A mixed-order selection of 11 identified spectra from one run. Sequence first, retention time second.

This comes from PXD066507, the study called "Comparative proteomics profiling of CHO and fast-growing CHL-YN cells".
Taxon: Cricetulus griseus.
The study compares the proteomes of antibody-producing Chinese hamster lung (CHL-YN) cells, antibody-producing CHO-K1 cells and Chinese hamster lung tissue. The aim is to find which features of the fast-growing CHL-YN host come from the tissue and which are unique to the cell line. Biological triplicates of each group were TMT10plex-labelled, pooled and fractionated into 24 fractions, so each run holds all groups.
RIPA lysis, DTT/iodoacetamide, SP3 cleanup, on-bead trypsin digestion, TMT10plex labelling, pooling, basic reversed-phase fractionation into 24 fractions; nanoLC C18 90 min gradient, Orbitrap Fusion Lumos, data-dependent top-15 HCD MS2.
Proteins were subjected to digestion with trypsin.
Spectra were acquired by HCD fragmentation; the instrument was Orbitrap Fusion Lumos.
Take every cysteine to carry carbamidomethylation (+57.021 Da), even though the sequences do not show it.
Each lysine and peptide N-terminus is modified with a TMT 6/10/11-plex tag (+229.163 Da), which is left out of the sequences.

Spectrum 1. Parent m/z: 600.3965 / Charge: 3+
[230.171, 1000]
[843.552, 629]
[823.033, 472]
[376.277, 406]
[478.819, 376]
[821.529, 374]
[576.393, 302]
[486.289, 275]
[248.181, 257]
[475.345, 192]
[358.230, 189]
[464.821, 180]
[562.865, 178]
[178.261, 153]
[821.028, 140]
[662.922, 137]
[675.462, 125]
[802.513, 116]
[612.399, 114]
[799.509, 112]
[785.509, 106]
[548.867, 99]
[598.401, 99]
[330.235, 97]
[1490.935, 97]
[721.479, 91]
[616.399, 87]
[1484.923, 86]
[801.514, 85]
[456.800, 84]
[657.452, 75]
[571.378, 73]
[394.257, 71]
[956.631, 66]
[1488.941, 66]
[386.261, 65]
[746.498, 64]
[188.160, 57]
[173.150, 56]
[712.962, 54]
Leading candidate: QQIKPAVTVK
Conf.: almost certain
Other contenders: none close
Fragment ions:
[230.171, 1000] (cleaved tag)
[843.552, 629] (y6)
[823.033, 472] (?)
[376.277, 406] (y1)
[478.819, 376] (b4^2+)
[821.529, 374] (?)
[576.393, 302] (y3)
[486.289, 275] (b2)
[248.181, 257] (?)
[475.345, 192] (y2)
[358.230, 189] (b1)
[464.821, 180] (?)
[562.865, 178] (b6^2+)
[178.261, 153] (?)
[821.028, 140] (?)
[662.922, 137] (b8^2+)
[675.462, 125] (y4)
[802.513, 116] (?)
[612.399, 114] (b7^2+)
[799.509, 112] (?)
[785.509, 106] (?)
[548.867, 99] (?)
[598.401, 99] (?)
[330.235, 97] (a1)
[1490.935, 97] (?)
[721.479, 91] (y9^2+)
[616.399, 87] (?)
[1484.923, 86] (?)
[801.514, 85] (?)
[456.800, 84] (?)
[657.452, 75] (y8^2+)
[571.378, 73] (a3)
[394.257, 71] (?)
[956.631, 66] (b4)
[1488.941, 66] (?)
[386.261, 65] (?)
[746.498, 64] (y5)
[188.160, 57] (?)
[173.150, 56] (?)
[712.962, 54] (y9-NH3^2+)
tR = 42.1 min

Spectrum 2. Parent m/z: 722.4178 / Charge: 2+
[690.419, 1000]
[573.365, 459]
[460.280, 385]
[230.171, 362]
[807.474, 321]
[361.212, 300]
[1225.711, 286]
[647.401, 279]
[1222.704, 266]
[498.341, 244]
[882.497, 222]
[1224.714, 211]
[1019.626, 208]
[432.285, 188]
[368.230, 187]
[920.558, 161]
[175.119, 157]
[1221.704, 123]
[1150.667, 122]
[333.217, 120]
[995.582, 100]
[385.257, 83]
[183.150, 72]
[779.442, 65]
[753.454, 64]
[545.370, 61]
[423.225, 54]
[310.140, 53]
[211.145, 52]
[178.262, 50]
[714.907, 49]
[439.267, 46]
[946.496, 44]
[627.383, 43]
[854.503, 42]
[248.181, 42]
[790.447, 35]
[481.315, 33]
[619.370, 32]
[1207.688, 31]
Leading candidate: MVLPM(+15.99)ELPIR
Conf.: almost certain
Other contenders: none close
Fragment ions:
[690.419, 1000] (parent-CH4SO^2+)
[573.365, 459] (b3)
[460.280, 385] (b2)
[230.171, 362] (cleaved tag)
[807.474, 321] (y7-CH4SO)
[361.212, 300] (b1)
[1225.711, 286] (?)
[647.401, 279] (?)
[1222.704, 266] (?)
[498.341, 244] (y4)
[882.497, 222] (b6-CH4SO)
[1224.714, 211] (?)
[1019.626, 208] (y9-CH4SO)
[432.285, 188] (a2)
[368.230, 187] (y3-NH3)
[920.558, 161] (y8-CH4SO)
[175.119, 157] (y1)
[1221.704, 123] (?)
[1150.667, 122] (?)
[333.217, 120] (a1)
[995.582, 100] (b7-CH4SO)
[385.257, 83] (y3)
[183.150, 72] (?)
[779.442, 65] (?)
[753.454, 64] (b5-CH4SO)
[545.370, 61] (a3)
[423.225, 54] (?)
[310.140, 53] (?)
[211.145, 52] (?)
[178.262, 50] (?)
[714.907, 49] (?)
[439.267, 46] (?)
[946.496, 44] (b6)
[627.383, 43] (y5)
[854.503, 42] (?)
[248.181, 42] (?)
[790.447, 35] (?)
[481.315, 33] (y4-NH3)
[619.370, 32] (?)
[1207.688, 31] (?)
tR = 64.2 min

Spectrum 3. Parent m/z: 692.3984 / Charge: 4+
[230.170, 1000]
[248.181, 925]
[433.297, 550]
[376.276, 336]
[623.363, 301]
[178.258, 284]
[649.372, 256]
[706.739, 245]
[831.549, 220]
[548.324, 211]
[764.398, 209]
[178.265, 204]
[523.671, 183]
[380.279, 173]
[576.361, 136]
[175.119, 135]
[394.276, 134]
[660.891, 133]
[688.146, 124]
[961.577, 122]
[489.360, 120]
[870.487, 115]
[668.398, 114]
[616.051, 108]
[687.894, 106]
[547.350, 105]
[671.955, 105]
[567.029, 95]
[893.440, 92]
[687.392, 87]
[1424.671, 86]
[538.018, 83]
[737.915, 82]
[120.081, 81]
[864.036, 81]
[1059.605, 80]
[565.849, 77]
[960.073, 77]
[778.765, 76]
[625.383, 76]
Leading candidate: SKLPTKPEASFEDTDGK
Conf.: almost certain
Other contenders: none close
Fragment ions:
[230.170, 1000] (cleaved tag)
[248.181, 925] (?)
[433.297, 550] (y2)
[376.276, 336] (y1)
[623.363, 301] (?)
[178.258, 284] (?)
[649.372, 256] (y4)
[706.739, 245] (b13^3+)
[831.549, 220] (?)
[548.324, 211] (y3)
[764.398, 209] (y5)
[178.265, 204] (?)
[523.671, 183] (b8^3+)
[380.279, 173] (?)
[576.361, 136] (b10^3+)
[175.119, 135] (?)
[394.276, 134] (b3^2+)
[660.891, 133] (?)
[688.146, 124] (parent-NH3^4+)
[961.577, 122] (?)
[489.360, 120] (?)
[870.487, 115] (?)
[668.398, 114] (b12^3+)
[616.051, 108] (?)
[687.894, 106] (parent-H2O^4+)
[547.350, 105] (b9^3+)
[671.955, 105] (b6^2+)
[567.029, 95] (?)
[893.440, 92] (y6)
[687.392, 87] (?)
[1424.671, 86] (y11)
[538.018, 83] (?)
[737.915, 82] (?)
[120.081, 81] (imm(F))
[864.036, 81] (b10^2+)
[1059.605, 80] (b13^2+)
[565.849, 77] (?)
[960.073, 77] (?)
[778.765, 76] (b15^3+)
[625.383, 76] (b11^3+)
tR = 48.1 min

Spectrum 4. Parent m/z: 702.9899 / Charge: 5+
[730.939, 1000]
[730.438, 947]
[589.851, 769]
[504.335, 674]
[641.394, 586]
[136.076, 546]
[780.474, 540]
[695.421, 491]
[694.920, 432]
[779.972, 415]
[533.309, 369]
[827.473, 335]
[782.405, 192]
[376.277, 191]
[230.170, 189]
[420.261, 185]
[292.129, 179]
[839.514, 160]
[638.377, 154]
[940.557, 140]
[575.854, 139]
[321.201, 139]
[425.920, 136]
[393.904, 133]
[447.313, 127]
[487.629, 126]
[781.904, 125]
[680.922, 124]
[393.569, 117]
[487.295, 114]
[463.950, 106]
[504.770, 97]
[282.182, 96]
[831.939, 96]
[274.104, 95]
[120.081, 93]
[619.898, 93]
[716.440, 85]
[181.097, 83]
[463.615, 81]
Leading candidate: DKHPELPLAVYQVSGEFAMLWHGAK
Conf.: almost certain
Other contenders: none close
Fragment ions:
[730.939, 1000] (b9^2+ isotope)
[730.438, 947] (b9^2+)
[589.851, 769] (b6^2+)
[504.335, 674] (y3)
[641.394, 586] (y4)
[136.076, 546] (imm(Y))
[780.474, 540] (b10^2+ isotope)
[695.421, 491] (b8^2+ isotope)
[694.920, 432] (b8^2+)
[779.972, 415] (b10^2+)
[533.309, 369] (b5^2+)
[827.473, 335] (y5)
[782.405, 192] (y12^2+ isotope)
[376.277, 191] (y1)
[230.170, 189] (cleaved tag)
[420.261, 185] (b3^2+)
[292.129, 179] (int. YQ)
[839.514, 160] (b3)
[638.377, 154] (b7^2+)
[940.557, 140] (y6)
[575.854, 139] (?)
[321.201, 139] (y4^2+)
[425.920, 136] (b7^3+)
[393.904, 133] (b6^3+ isotope)
[447.313, 127] (y2)
[487.629, 126] (b9^3+ isotope)
[781.904, 125] (y12^2+)
[680.922, 124] (?)
[393.569, 117] (b6^3+)
[487.295, 114] (b9^3+)
[463.950, 106] (b8^3+ isotope)
[504.770, 97] (?)
[282.182, 96] (int. PLA)
[831.939, 96] (?)
[274.104, 95] (int. SGE)
[120.081, 93] (imm(F))
[619.898, 93] (?)
[716.440, 85] (?)
[181.097, 83] (?)
[463.615, 81] (b8^3+)
tR = 77.5 min

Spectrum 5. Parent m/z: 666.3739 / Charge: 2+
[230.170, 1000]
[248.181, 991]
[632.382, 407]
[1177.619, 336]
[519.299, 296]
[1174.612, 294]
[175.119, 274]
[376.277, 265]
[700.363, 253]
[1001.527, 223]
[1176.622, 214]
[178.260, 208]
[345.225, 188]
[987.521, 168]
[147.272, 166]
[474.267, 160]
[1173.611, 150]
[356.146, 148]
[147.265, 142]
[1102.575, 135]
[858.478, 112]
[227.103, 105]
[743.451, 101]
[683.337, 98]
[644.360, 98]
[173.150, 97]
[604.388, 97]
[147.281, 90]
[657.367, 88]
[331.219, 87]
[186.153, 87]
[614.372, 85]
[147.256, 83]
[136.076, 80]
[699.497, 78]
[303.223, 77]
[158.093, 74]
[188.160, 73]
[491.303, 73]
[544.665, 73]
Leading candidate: TSTIPEELGR
Conf.: almost certain
Other contenders: none close
Fragment ions:
[230.170, 1000] (cleaved tag)
[248.181, 991] (?)
[632.382, 407] (b4)
[1177.619, 336] (?)
[519.299, 296] (b3)
[1174.612, 294] (?)
[175.119, 274] (y1)
[376.277, 265] (?)
[700.363, 253] (y6)
[1001.527, 223] (y9)
[1176.622, 214] (?)
[178.260, 208] (?)
[345.225, 188] (y3)
[987.521, 168] (b7)
[147.272, 166] (?)
[474.267, 160] (y4)
[1173.611, 150] (?)
[356.146, 148] (int. PEE)
[147.265, 142] (?)
[1102.575, 135] (?)
[858.478, 112] (b6)
[227.103, 105] (?)
[743.451, 101] (?)
[683.337, 98] (y6-NH3)
[644.360, 98] (?)
[173.150, 97] (?)
[604.388, 97] (a4)
[147.281, 90] (?)
[657.367, 88] (parent-H2O^2+)
[331.219, 87] (b1)
[186.153, 87] (?)
[614.372, 85] (b4-H2O)
[147.256, 83] (?)
[136.076, 80] (?)
[699.497, 78] (?)
[303.223, 77] (a1)
[158.093, 74] (y1-NH3)
[188.160, 73] (?)
[491.303, 73] (a3)
[544.665, 73] (?)
tR = 45.7 min

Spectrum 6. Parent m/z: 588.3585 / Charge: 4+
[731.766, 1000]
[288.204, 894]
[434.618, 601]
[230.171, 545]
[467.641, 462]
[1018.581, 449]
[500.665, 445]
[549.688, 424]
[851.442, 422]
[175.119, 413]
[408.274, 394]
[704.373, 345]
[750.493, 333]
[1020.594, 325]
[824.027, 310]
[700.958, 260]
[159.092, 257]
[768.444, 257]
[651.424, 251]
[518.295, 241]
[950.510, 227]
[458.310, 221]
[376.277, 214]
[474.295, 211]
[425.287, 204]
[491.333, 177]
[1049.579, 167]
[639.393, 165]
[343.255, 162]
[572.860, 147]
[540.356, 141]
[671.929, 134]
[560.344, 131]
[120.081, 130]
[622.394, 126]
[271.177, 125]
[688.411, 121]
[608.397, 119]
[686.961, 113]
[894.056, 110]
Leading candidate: LKDKEVVFWTELR
Conf.: almost certain
Other contenders: none close
Fragment ions:
[731.766, 1000] (?)
[288.204, 894] (y2)
[434.618, 601] (b5^3+)
[230.171, 545] (cleaved tag)
[467.641, 462] (b6^3+)
[1018.581, 449] (?)
[500.665, 445] (b7^3+)
[549.688, 424] (b8^3+)
[851.442, 422] (y6)
[175.119, 413] (y1)
[408.274, 394] (b3^2+)
[704.373, 345] (y5)
[750.493, 333] (b7^2+)
[1020.594, 325] (?)
[824.027, 310] (b8^2+)
[700.958, 260] (b6^2+)
[159.092, 257] (imm(W))
[768.444, 257] (y10^2+)
[651.424, 251] (b5^2+)
[518.295, 241] (y4)
[950.510, 227] (y7)
[458.310, 221] (?)
[376.277, 214] (?)
[474.295, 211] (?)
[425.287, 204] (?)
[491.333, 177] (?)
[1049.579, 167] (y8)
[639.393, 165] (?)
[343.255, 162] (b1)
[572.860, 147] (?)
[540.356, 141] (?)
[671.929, 134] (?)
[560.344, 131] (?)
[120.081, 130] (imm(F))
[622.394, 126] (?)
[271.177, 125] (y2-NH3)
[688.411, 121] (b11^3+)
[608.397, 119] (?)
[686.961, 113] (?)
[894.056, 110] (?)
tR = 64.8 min

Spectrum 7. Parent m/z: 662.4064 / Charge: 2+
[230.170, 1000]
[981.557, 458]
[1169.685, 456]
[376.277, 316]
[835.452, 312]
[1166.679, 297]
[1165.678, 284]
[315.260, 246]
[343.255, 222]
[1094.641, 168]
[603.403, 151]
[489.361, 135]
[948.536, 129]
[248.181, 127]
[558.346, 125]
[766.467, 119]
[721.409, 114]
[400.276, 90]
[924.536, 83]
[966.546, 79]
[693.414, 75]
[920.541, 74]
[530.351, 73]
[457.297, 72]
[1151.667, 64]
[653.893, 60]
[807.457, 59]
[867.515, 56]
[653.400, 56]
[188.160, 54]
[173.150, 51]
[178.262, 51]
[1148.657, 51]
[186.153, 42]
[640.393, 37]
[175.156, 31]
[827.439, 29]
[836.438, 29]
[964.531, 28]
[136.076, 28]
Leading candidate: IGGTYNLK
Conf.: almost certain
Other contenders: none close
Fragment ions:
[230.170, 1000] (cleaved tag)
[981.557, 458] (y7)
[1169.685, 456] (?)
[376.277, 316] (y1)
[835.452, 312] (b6)
[1166.679, 297] (?)
[1165.678, 284] (?)
[315.260, 246] (a1)
[343.255, 222] (b1)
[1094.641, 168] (?)
[603.403, 151] (y3)
[489.361, 135] (y2)
[948.536, 129] (b7)
[248.181, 127] (?)
[558.346, 125] (b4)
[766.467, 119] (y4)
[721.409, 114] (b5)
[400.276, 90] (b2)
[924.536, 83] (y6)
[966.546, 79] (?)
[693.414, 75] (a5)
[920.541, 74] (a7)
[530.351, 73] (a4)
[457.297, 72] (b3)
[1151.667, 64] (?)
[653.893, 60] (parent-NH3^2+)
[807.457, 59] (a6)
[867.515, 56] (y5)
[653.400, 56] (parent-H2O^2+)
[188.160, 54] (?)
[173.150, 51] (?)
[178.262, 51] (?)
[1148.657, 51] (?)
[186.153, 42] (?)
[640.393, 37] (?)
[175.156, 31] (?)
[827.439, 29] (?)
[836.438, 29] (?)
[964.531, 28] (y7-NH3)
[136.076, 28] (imm(Y))
tR = 51.4 min

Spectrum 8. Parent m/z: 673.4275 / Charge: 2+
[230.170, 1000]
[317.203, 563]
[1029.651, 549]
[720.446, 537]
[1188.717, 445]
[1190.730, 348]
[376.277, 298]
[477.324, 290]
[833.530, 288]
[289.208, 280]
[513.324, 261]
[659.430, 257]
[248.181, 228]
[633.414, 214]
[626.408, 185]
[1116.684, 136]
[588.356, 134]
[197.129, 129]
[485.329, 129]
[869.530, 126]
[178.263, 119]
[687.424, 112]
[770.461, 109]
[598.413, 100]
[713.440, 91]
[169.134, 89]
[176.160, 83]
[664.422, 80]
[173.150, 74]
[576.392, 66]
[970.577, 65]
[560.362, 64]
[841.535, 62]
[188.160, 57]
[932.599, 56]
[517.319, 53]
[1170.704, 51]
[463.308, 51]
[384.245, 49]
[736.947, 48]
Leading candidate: SPVISGVTK
Conf.: almost certain
Other contenders: none close
Fragment ions:
[230.170, 1000] (cleaved tag)
[317.203, 563] (b1)
[1029.651, 549] (y8)
[720.446, 537] (y5)
[1188.717, 445] (?)
[1190.730, 348] (?)
[376.277, 298] (y1)
[477.324, 290] (y2)
[833.530, 288] (y6)
[289.208, 280] (a1)
[513.324, 261] (b3)
[659.430, 257] (?)
[248.181, 228] (?)
[633.414, 214] (y4)
[626.408, 185] (b4)
[1116.684, 136] (?)
[588.356, 134] (?)
[197.129, 129] (int. PV)
[485.329, 129] (a3)
[869.530, 126] (b7)
[178.263, 119] (?)
[687.424, 112] (?)
[770.461, 109] (b6)
[598.413, 100] (a4)
[713.440, 91] (b5)
[169.134, 89] (int. PV-CO)
[176.160, 83] (?)
[664.422, 80] (parent-H2O^2+)
[173.150, 74] (?)
[576.392, 66] (y3)
[970.577, 65] (b8)
[560.362, 64] (?)
[841.535, 62] (a7)
[188.160, 57] (?)
[932.599, 56] (y7)
[517.319, 53] (?)
[1170.704, 51] (?)
[463.308, 51] (?)
[384.245, 49] (?)
[736.947, 48] (?)
tR = 45.9 min

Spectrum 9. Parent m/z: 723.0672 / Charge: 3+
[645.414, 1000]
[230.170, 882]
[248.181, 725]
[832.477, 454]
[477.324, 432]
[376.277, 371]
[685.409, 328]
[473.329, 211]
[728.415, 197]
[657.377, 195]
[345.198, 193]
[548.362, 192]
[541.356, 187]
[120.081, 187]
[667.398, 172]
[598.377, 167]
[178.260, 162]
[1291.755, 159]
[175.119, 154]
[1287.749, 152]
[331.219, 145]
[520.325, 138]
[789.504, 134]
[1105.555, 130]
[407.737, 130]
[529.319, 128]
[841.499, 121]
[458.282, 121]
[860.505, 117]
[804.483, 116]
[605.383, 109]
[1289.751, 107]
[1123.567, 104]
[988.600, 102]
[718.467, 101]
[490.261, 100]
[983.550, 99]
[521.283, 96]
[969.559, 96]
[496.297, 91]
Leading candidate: TPIGSFM(+15.99)GSLASQPATK
Conf.: almost certain
Other contenders: none close
Fragment ions:
[645.414, 1000] (y4)
[230.170, 882] (cleaved tag)
[248.181, 725] (?)
[832.477, 454] (b6)
[477.324, 432] (y2)
[376.277, 371] (y1)
[685.409, 328] (b5)
[473.329, 211] (?)
[728.415, 197] (?)
[657.377, 195] (?)
[345.198, 193] (?)
[548.362, 192] (y3)
[541.356, 187] (b3)
[120.081, 187] (imm(F))
[667.398, 172] (b5-H2O)
[598.377, 167] (b4)
[178.260, 162] (?)
[1291.755, 159] (?)
[175.119, 154] (?)
[1287.749, 152] (?)
[331.219, 145] (b1)
[520.325, 138] (?)
[789.504, 134] (?)
[1105.555, 130] (b9-H2O)
[407.737, 130] (?)
[529.319, 128] (?)
[841.499, 121] (?)
[458.282, 121] (?)
[860.505, 117] (y6)
[804.483, 116] (a6)
[605.383, 109] (?)
[1289.751, 107] (?)
[1123.567, 104] (b9)
[988.600, 102] (?)
[718.467, 101] (?)
[490.261, 100] (?)
[983.550, 99] (?)
[521.283, 96] (?)
[969.559, 96] (?)
[496.297, 91] (?)
Likely interfering peptide: DLAQALQTK [z=2] - b2 458.282, b3 529.319, y3 605.383, b4 657.377, y4 718.467, b5 728.415, y5 789.504, b6 841.499, b7 969.559, y7 988.600
tR = 55.9 min

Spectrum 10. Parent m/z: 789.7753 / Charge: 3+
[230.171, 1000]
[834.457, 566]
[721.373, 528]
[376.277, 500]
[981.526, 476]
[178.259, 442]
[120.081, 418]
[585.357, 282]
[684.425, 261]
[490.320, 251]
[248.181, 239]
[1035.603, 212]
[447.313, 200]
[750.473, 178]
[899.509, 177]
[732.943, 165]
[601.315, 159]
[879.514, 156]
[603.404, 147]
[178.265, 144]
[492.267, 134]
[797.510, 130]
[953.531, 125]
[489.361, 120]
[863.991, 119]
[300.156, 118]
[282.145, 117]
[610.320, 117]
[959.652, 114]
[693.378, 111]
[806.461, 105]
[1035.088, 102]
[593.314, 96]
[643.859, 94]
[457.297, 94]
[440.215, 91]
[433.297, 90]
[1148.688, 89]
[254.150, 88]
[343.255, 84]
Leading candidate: FDTQLFHTIGVEFLNK
Conf.: almost certain
Other contenders: none close
Fragment ions:
[230.171, 1000] (cleaved tag)
[834.457, 566] (b5)
[721.373, 528] (b4)
[376.277, 500] (y1)
[981.526, 476] (b6)
[178.259, 442] (?)
[120.081, 418] (imm(F))
[585.357, 282] (?)
[684.425, 261] (?)
[490.320, 251] (y2)
[248.181, 239] (?)
[1035.603, 212] (y7)
[447.313, 200] (?)
[750.473, 178] (y4)
[899.509, 177] (?)
[732.943, 165] (?)
[601.315, 159] (b8-H2O^2+)
[879.514, 156] (y5)
[603.404, 147] (y3)
[178.265, 144] (?)
[492.267, 134] (b2)
[797.510, 130] (?)
[953.531, 125] (a6)
[489.361, 120] (?)
[863.991, 119] (?)
[300.156, 118] (?)
[282.145, 117] (?)
[610.320, 117] (b8^2+)
[959.652, 114] (?)
[693.378, 111] (a4)
[806.461, 105] (a5)
[1035.088, 102] (?)
[593.314, 96] (b3)
[643.859, 94] (?)
[457.297, 94] (?)
[440.215, 91] (?)
[433.297, 90] (?)
[1148.688, 89] (y8)
[254.150, 88] (?)
[343.255, 84] (?)
tR = 78.7 min

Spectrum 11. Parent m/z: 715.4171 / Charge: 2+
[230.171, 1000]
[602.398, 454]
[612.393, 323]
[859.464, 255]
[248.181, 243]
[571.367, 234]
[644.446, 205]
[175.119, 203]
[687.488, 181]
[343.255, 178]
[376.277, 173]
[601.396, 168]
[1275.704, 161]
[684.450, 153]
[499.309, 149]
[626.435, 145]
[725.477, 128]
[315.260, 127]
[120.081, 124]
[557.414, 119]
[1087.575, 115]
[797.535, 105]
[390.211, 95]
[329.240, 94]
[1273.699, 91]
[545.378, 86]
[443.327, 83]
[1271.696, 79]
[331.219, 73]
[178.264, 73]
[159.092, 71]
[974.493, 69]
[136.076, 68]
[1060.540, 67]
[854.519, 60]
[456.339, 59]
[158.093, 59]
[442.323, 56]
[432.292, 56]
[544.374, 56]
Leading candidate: LLDLLNEGSAR
Conf.: almost certain
Other contenders: none close
Fragment ions:
[230.171, 1000] (cleaved tag)
[602.398, 454] (?)
[612.393, 323] (?)
[859.464, 255] (y8)
[248.181, 243] (?)
[571.367, 234] (b3)
[644.446, 205] (?)
[175.119, 203] (y1)
[687.488, 181] (?)
[343.255, 178] (b1)
[376.277, 173] (?)
[601.396, 168] (?)
[1275.704, 161] (?)
[684.450, 153] (b4)
[499.309, 149] (?)
[626.435, 145] (?)
[725.477, 128] (?)
[315.260, 127] (a1)
[120.081, 124] (?)
[557.414, 119] (?)
[1087.575, 115] (y10)
[797.535, 105] (b5)
[390.211, 95] (y4)
[329.240, 94] (?)
[1273.699, 91] (?)
[545.378, 86] (?)
[443.327, 83] (?)
[1271.696, 79] (?)
[331.219, 73] (?)
[178.264, 73] (?)
[159.092, 71] (?)
[974.493, 69] (y9)
[136.076, 68] (?)
[1060.540, 67] (?)
[854.519, 60] (?)
[456.339, 59] (b2)
[158.093, 59] (y1-NH3)
[442.323, 56] (?)
[432.292, 56] (?)
[544.374, 56] (?)
tR = 69.8 min